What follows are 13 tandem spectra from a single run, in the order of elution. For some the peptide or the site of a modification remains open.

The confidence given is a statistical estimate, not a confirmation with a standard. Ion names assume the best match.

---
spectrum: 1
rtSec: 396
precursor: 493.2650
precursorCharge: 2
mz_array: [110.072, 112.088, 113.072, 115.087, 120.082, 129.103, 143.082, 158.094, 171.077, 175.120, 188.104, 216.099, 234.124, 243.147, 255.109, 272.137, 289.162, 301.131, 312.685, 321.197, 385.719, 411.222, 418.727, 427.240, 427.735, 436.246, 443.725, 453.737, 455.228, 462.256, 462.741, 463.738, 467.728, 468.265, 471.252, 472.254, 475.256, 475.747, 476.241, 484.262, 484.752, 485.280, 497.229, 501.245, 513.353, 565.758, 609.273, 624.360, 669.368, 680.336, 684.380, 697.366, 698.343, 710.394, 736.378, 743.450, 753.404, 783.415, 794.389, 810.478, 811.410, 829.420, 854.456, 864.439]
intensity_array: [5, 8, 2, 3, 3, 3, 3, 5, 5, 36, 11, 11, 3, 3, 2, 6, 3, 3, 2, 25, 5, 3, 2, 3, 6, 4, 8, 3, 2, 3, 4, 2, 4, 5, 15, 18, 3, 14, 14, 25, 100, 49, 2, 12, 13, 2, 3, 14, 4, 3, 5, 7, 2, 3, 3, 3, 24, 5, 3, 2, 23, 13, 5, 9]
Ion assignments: 175.120 y1, 289.162 y2, 485.280 y4, 243.147 y4^2, 321.197 y5^2, 385.719 y6^2, 436.246 y7^2, 216.099 b2, 501.245 b4, 697.366 b6, 811.410 b7, 158.094 y1-NH3, 272.137 y2-NH3, 624.360 y5-NH3, 312.685 y5-NH3^2, 753.404 y6-NH3, 854.456 y7-NH3, 427.240 y7-H2O^2, 427.735 y7-NH3^2, 680.336 b6-NH3, 794.389 b7-NH3, 188.104 a2, 669.368 a6, 783.415 a7, 484.262 parent-H2O^2, 484.752 parent-NH3^2, 112.088 imm R-NH3
Candidate: NTERPVNR (99%)
Calculated mass: 984.5101 Da; Backbone bonds with an ion: 6 of 7; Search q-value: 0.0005; Taxon: Acididesulfobacillus acetoxydans; Residues the ladder does not order: P5-V6

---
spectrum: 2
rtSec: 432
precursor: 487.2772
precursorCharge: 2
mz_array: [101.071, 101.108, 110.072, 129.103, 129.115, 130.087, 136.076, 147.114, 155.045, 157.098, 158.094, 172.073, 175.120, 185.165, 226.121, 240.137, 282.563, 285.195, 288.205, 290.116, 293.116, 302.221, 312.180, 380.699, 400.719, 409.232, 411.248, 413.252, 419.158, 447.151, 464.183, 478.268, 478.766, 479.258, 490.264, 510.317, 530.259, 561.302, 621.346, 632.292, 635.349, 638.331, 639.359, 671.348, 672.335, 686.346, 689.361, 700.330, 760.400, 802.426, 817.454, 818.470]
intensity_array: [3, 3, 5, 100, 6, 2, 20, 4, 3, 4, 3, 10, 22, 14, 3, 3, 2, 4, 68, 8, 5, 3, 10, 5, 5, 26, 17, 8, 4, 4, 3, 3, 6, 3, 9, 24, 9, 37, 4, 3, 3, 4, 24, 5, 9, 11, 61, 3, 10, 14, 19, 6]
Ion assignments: 175.120 y1, 288.205 y2, 490.264 y4, 561.302 y5, 689.361 y6, 817.454 y7, 409.232 y7^2, 157.098 b2, 285.195 b3, 413.252 b4, 686.346 b7, 158.094 y1-NH3, 671.348 y6-H2O, 672.335 y6-NH3, 400.719 y7-NH3^2, 129.103 a2, 478.268 parent-H2O^2, 478.766 parent-NH3^2, 101.071 imm Q, 101.108 imm K, 129.115 imm R
Candidate: GVKQASDIR (99%)
Calculated mass: 972.5352 Da; Backbone bonds with an ion: 6 of 8; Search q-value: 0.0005; Taxon: Acididesulfobacillus acetoxydans; Residues the ladder does not order: G1-V2, S6-D7

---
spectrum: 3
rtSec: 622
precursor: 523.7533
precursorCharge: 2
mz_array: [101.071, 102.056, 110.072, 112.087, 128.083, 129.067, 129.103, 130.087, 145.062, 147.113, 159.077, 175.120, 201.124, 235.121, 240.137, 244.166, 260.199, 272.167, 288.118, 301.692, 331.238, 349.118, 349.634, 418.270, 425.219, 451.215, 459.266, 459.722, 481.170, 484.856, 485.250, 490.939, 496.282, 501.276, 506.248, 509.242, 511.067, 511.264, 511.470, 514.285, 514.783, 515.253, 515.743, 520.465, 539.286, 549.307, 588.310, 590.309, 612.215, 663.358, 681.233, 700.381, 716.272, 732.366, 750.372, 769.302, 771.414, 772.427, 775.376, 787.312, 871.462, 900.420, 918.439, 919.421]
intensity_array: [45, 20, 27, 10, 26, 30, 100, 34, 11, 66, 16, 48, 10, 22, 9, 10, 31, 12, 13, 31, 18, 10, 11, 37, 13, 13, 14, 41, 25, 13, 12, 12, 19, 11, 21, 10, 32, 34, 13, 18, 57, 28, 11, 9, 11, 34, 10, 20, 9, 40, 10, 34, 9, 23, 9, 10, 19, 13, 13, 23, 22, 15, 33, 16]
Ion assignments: 147.113 y1, 260.199 y2, 331.238 y3, 418.270 y4, 549.307 y5, 663.358 y6, 918.439 y9, 459.722 y9^2, 129.067 b2, 716.272 b8, 787.312 b9, 129.103 y1-H2O, 130.087 y1-NH3, 775.376 y7-NH3, 900.420 y9-H2O, 451.215 y9-NH3^2, 481.170 b6-NH3, 612.215 b7-NH3, 769.302 b9-H2O, 101.071 a2, 102.056 imm E
Candidate: GAGS(-h2o)ENMSALK (60%); else GAGSE(-h2o)NMSALK (25%)
Taxon: Acididesulfobacillus acetoxydans

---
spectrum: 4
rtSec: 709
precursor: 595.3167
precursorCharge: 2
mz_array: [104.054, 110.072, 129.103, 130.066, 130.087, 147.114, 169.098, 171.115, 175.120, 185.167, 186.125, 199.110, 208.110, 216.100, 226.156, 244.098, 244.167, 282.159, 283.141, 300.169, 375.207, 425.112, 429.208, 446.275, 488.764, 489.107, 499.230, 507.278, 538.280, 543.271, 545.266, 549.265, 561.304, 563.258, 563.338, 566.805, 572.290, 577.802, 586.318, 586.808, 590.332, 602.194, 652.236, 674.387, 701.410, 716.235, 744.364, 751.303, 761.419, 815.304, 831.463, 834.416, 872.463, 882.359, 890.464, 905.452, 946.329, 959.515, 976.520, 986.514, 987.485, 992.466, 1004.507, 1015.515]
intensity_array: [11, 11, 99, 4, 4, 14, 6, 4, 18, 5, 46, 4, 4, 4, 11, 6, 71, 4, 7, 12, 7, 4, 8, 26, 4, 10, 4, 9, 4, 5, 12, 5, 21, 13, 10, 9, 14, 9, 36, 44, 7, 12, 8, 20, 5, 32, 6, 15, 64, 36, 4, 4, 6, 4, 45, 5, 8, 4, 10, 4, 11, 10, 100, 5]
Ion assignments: 175.120 y1, 446.275 y4, 561.304 y5, 674.387 y6, 761.419 y7, 890.464 y8, 1004.507 y9, 566.805 y10^2, 186.125 b2, 300.169 b3, 429.208 b4, 744.364 b7, 1015.515 b10, 987.485 y9-NH3, 169.098 b2-NH3, 282.159 b3-H2O, 283.141 b3-NH3, 586.808 parent-NH3^2
Candidate: GKNESLDSALR (99%)
Calculated mass: 1188.6099 Da; Backbone bonds with an ion: 8 of 10; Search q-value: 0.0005; Taxon: Acididesulfobacillus acetoxydans; Residues the ladder does not order: S8-L10

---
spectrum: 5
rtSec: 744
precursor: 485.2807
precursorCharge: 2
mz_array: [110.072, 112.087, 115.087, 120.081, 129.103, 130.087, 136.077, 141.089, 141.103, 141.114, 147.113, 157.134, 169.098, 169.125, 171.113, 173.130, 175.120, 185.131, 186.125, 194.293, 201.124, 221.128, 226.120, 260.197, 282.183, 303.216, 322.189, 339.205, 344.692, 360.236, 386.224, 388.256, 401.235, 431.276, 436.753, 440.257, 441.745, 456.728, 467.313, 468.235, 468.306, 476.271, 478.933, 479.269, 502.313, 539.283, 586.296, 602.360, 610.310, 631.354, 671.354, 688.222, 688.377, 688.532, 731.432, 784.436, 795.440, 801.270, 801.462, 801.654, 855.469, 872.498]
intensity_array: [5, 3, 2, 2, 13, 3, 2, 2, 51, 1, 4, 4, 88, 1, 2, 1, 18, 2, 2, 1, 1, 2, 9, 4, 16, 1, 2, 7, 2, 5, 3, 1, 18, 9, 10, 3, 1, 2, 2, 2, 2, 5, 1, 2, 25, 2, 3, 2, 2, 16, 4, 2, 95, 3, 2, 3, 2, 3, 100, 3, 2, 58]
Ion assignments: 175.120 y1, 303.216 y2, 360.236 y3, 431.276 y4, 502.313 y5, 631.354 y6, 688.377 y7, 344.692 y7^2, 801.462 y8, 401.235 y8^2, 872.498 y9, 436.753 y9^2, 169.098 b2, 282.183 b3, 339.205 b4, 539.283 b6, 795.440 b9, 671.354 y7-NH3, 784.436 y8-NH3, 855.469 y9-NH3, 141.103 a2, 476.271 parent-H2O^2, 157.134 AL-CO internal, 171.113 LG internal, 185.131 AL internal, 186.125 GK internal, 112.087 imm R-NH3
Candidate: PALGEAAGKR (99%)
Calculated mass: 968.5403 Da; Backbone bonds with an ion: 9 of 9; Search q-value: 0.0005; Taxon: Acididesulfobacillus acetoxydans; Residues the ladder does not order: none

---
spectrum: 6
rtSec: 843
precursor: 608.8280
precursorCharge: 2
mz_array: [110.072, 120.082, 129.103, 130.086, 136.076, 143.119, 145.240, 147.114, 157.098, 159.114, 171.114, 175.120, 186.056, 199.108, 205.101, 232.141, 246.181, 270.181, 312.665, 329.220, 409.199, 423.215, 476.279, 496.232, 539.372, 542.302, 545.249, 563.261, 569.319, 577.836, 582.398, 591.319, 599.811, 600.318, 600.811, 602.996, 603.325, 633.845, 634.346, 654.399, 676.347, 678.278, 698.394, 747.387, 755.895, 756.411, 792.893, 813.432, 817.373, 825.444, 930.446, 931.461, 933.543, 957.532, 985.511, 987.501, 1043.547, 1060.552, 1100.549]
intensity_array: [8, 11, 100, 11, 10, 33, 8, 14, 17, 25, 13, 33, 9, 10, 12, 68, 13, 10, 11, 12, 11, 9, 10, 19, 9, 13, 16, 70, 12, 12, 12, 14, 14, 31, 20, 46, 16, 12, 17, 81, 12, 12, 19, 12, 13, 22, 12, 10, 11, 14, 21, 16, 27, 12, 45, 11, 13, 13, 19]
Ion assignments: 175.120 y1, 232.141 y2, 563.261 y4, 678.278 y5, 1060.552 y8, 157.098 b2, 270.181 b3, 539.372 b5, 654.399 b6, 985.511 b8, 545.249 y4-H2O, 817.373 y6-NH3, 930.446 y7-NH3, 1043.547 y8-NH3, 1100.549 y9-NH3, 129.103 a2, 599.811 parent-H2O^2, 600.318 parent-NH3^2, 143.119 GI-CO internal, 171.114 GI internal
Candidate: VGIIRDW(ox)EGR (75%)

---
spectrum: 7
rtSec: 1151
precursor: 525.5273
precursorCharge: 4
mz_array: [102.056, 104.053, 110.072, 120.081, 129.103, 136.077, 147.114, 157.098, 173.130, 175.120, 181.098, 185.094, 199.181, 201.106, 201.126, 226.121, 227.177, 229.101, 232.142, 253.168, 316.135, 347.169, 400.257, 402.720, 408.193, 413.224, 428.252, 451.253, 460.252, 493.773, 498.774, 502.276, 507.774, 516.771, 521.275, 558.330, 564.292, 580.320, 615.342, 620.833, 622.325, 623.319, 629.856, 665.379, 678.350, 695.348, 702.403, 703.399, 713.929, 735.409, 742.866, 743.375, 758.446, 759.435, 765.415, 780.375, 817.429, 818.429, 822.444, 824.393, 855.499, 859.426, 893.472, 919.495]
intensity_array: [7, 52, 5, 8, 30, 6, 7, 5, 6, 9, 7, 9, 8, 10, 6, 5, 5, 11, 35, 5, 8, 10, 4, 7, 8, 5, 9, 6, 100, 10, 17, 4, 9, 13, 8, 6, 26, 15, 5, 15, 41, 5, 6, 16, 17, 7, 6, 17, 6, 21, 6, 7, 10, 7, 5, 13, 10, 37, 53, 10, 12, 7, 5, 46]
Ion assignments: 175.120 y1, 498.774 y9^2, 564.292 y10^2, 620.833 y11^2, 678.350 y12^2, 742.866 y13^2, 400.257 b4, 615.342 b6, 859.426 b8, 521.275 parent-NH3^4, 102.056 imm E, 104.053 imm M, 743.375 y13^2 M+1
Candidate: KGITSQEDLMNRINT(-h2o)GSPR (20%); else KGITSQEDLMNRINTGS(-h2o)PR (15%)

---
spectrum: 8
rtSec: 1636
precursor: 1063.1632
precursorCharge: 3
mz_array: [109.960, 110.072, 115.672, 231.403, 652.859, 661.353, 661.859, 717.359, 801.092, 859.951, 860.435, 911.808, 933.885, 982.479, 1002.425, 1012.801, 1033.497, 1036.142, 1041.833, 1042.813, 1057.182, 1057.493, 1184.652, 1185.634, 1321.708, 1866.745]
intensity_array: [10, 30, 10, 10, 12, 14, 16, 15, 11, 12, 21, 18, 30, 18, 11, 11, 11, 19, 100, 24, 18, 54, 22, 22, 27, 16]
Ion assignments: 717.359 y6, 1866.745 y16, 933.885 y16^2, 1002.425 y17^2, 1184.652 b10, 1321.708 b11, 661.353 b11^2, 860.435 b15^2, 982.479 b17^2, 652.859 b11-NH3^2, 1041.833 parent-CH4SO^3, 1057.493 parent-NH3^3, 110.072 imm H, 661.859 b11^2 M+1
Candidate: ANIRELVTWTHPAN(deam)DEDTQM(ox)MAEDNLR (30%); else ANIRELVTWTHPAN(deam)DEDTQMM(ox)AEDNLR (25%)

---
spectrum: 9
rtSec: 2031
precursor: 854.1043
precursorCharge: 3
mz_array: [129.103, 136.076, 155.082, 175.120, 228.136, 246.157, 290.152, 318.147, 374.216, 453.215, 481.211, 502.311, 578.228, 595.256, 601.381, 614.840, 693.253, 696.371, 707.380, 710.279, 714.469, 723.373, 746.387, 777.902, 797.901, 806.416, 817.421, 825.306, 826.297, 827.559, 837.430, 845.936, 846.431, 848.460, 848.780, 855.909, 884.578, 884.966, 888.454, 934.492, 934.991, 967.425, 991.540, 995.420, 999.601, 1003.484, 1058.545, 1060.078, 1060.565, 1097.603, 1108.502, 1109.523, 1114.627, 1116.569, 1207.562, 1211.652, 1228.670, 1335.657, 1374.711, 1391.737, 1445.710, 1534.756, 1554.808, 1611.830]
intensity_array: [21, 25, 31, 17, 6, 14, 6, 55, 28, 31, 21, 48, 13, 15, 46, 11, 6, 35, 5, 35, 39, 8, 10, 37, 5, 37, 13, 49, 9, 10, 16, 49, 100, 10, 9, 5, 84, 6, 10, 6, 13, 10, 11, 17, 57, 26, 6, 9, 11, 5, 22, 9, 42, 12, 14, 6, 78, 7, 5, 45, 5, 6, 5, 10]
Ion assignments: 746.387 y8, 817.421 y9, 888.454 y10, 1003.484 y11, 1116.569 y12, 481.211 b8^2, 1207.562 b24^2, 129.103 y1-H2O, 1211.652 y13-H2O
Candidate: SEKTM(ox)Q(-nh3)EKLAGELLDAANNAGGSVK (35%)

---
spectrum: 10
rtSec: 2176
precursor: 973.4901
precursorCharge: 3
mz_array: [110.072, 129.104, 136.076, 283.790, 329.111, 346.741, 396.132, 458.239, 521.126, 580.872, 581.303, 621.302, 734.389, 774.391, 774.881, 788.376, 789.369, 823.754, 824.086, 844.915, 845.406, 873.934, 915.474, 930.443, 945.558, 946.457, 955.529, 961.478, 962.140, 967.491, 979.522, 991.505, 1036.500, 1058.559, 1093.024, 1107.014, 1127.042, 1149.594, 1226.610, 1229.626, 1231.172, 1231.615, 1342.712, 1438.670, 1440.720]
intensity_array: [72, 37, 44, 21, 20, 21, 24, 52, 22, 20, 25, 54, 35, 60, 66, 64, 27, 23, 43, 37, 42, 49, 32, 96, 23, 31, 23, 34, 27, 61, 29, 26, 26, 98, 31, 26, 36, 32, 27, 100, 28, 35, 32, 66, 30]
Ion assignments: 458.239 y4, 621.302 y5, 734.389 y6, 1058.559 y9, 1229.626 y11, 1342.712 y12, 1438.670 b12, 788.376 b13^2, 844.915 b14^2, 930.443 b16^2, 1226.610 y21-NH3^2, 967.491 parent-NH3^3, 110.072 imm H, 136.076 imm Y
Candidate: YGLDWRELAGYNHLGNPNLIYPGER with an M+1 precursor (90%)
Calculated mass: 2916.4307 Da; Backbone bonds with an ion: 7 of 24; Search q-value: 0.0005; Taxon: Acididesulfobacillus acetoxydans; Residues the ladder does not order: Y1-N12, G15-N16, P17-L19, P22-R25

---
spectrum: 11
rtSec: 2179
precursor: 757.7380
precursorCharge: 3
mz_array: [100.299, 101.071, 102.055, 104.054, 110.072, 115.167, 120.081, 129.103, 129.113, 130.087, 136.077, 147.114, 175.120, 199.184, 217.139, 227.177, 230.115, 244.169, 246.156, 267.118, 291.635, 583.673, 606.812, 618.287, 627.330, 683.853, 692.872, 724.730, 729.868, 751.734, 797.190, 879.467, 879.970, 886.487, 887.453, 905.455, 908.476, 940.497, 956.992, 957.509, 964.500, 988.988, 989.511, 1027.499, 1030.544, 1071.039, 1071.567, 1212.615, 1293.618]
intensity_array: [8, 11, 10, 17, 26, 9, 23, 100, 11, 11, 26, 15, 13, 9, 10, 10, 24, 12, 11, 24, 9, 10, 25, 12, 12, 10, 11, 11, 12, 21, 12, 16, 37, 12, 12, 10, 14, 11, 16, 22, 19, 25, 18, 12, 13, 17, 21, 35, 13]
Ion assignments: 175.120 y1, 246.156 y2, 618.287 y5, 1212.615 y10, 606.812 y10^2, 964.500 y16^2, 230.115 b3, 751.734 parent-NH3^3, 101.071 imm Q, 102.055 imm E, 104.054 imm M, 129.113 imm R
Candidate: TGALMETLKLPPTLWEQDAR with an M+1 precursor (90%)
Calculated mass: 2269.1777 Da; Backbone bonds with an ion: 6 of 19; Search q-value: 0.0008; Taxon: Acididesulfobacillus acetoxydans; Residues the ladder does not order: T1-A3, M5-L10, P11-W15, E16-D18

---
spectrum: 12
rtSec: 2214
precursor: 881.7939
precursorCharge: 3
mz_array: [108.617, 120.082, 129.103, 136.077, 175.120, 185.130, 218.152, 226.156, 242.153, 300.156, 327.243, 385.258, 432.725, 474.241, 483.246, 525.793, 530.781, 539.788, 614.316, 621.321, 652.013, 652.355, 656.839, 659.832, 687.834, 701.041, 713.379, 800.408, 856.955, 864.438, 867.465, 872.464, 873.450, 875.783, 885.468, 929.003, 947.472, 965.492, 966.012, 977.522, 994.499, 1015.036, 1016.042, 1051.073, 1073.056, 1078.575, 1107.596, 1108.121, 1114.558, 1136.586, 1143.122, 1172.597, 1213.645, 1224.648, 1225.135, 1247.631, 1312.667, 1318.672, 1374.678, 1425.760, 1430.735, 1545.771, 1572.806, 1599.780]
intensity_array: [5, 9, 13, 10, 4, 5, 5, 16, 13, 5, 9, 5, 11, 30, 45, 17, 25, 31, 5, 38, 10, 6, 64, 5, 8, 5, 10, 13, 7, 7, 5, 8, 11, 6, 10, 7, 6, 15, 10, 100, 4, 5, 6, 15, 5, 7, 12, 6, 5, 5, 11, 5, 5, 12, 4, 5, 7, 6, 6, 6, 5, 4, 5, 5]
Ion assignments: 175.120 y1, 872.464 y15^2, 1136.586 y20^2, 1599.780 b14, 800.408 b14^2, 856.955 b15^2, 875.783 parent-NH3^3
Candidate: IEQELANTKEERSALEAQLQGER with an M+1 precursor (50%)

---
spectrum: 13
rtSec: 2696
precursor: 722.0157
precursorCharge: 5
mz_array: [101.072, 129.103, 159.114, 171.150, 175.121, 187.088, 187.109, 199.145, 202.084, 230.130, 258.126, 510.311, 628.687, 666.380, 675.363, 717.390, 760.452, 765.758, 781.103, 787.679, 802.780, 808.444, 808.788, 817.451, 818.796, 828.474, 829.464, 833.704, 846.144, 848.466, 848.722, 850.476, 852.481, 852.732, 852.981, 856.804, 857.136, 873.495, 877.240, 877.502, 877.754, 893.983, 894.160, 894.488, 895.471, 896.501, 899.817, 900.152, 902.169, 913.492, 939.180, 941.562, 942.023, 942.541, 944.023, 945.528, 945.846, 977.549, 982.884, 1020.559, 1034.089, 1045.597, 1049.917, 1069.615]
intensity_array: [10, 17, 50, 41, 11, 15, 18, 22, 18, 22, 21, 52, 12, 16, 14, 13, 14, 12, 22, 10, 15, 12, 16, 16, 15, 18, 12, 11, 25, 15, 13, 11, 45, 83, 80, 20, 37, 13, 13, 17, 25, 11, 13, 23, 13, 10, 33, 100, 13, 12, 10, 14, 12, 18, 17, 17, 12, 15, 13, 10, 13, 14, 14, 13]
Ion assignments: 175.121 y1, 510.311 y8^2, 717.390 y12^2, 873.495 y15^2, 942.023 y16^2, 977.549 y17^2, 1034.089 y18^2, 765.758 y20^3, 808.444 y21^3, 846.144 y22^3, 199.145 b2, 828.474 b8, 941.562 b9, 1069.615 b10, 852.981 b16-H2O^2, 171.150 a2, 101.072 imm Q
Candidate: VVAARPYAIQLQEVLAHLAQAEVDVRHPLLER with an M+1 precursor (90%)
Calculated mass: 3604.0002 Da; Backbone bonds with an ion: 13 of 31; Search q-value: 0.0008; Taxon: Acididesulfobacillus acetoxydans; Residues the ladder does not order: A3-A8, E13-V14, L18-Q20, A21-D24, V25-E31

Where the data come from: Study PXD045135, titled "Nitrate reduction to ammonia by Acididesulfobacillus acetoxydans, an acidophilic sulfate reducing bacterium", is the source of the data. Species sampled: Acididesulfobacillus acetoxydans. Sample conditions: strain: DSM 29876; material: cells; medium: anoxic basal medium with glycerol and yeast extract; time: mid-exponential phase; treatment: sulfate as electron acceptor (20 mM sulfate). The sample was digested using trypsin. Instrument: Orbitrap Exploris 480; fragmentation: HCD.